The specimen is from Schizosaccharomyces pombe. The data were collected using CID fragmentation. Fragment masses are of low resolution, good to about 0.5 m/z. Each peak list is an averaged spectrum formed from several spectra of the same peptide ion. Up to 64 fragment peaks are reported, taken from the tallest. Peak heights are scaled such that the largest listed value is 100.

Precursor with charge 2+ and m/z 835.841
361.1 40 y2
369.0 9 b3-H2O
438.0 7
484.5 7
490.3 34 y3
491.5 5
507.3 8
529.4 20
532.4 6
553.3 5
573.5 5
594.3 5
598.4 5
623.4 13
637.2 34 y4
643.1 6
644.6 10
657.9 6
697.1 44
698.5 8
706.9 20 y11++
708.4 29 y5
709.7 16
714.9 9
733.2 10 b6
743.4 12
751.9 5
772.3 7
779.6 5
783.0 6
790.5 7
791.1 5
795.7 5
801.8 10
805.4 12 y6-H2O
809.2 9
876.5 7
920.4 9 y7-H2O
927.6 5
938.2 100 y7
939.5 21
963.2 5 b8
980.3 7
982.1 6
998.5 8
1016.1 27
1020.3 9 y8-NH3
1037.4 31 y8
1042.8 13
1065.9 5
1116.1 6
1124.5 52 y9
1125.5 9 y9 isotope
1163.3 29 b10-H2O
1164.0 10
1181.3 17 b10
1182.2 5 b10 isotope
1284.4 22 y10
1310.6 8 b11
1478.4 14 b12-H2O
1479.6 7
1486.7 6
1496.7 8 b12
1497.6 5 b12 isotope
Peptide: EEQC[Carbamidomethyl]SVDDAFEWR
Assignment confidence: 99%
Calculated mass: 1669.6679 Da; Cleavages seen: 10 of 12; Protein match: Vacuolar protein sorting/targeting protein 10 (vps10, O42930); Protein positions: 1308-1320; Protein's organism: Schizosaccharomyces pombe; Order not fixed by the main ion series: none